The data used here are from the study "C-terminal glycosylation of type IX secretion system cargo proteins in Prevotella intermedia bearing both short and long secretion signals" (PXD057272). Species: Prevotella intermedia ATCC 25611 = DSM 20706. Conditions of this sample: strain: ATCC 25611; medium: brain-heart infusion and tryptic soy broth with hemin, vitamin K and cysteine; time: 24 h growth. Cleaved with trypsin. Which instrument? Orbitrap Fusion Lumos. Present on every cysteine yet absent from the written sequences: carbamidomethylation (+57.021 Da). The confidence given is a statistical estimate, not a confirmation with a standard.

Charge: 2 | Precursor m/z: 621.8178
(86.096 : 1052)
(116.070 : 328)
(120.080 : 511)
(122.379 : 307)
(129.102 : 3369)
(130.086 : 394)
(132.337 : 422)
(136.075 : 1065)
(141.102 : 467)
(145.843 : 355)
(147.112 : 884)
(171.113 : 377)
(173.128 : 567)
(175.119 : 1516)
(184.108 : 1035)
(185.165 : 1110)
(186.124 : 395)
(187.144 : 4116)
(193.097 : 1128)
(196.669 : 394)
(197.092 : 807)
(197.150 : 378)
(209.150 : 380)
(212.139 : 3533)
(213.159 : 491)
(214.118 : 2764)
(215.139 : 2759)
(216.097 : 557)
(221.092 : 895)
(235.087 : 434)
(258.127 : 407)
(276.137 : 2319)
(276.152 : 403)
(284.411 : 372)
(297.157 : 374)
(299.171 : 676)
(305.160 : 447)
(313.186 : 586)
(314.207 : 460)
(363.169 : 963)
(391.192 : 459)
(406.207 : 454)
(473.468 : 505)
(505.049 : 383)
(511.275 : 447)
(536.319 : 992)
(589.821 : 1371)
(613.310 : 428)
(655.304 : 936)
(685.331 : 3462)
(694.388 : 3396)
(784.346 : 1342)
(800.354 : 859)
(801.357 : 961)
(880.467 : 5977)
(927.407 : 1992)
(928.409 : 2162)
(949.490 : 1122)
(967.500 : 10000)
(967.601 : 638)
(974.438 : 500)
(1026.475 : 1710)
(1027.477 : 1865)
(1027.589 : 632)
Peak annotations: y1+ = 175.119; y4+ = 536.319; y6+ = 694.388; y7+ = 880.467; y8+ = 967.500; b2+ = 276.137; b3+ = 363.169; y2-NH3+ = 305.160; y3-NH3+ = 406.207; y8-H2O+ = 949.490; b2-CH4SO+ = 212.139; b2-H2O+ = 258.127; b3-CH4SO+ = 299.171; prec-CH4SO++ = 589.821; prec-NH3++ = 613.310; imm(L/I) = 86.096; imm(F) = 120.080
Proposed sequence: M(ox)KSWGTLTFR
Probability correct: 0.99
Modified residues: oxidation on M1 | Cleavages seen: 5 of 9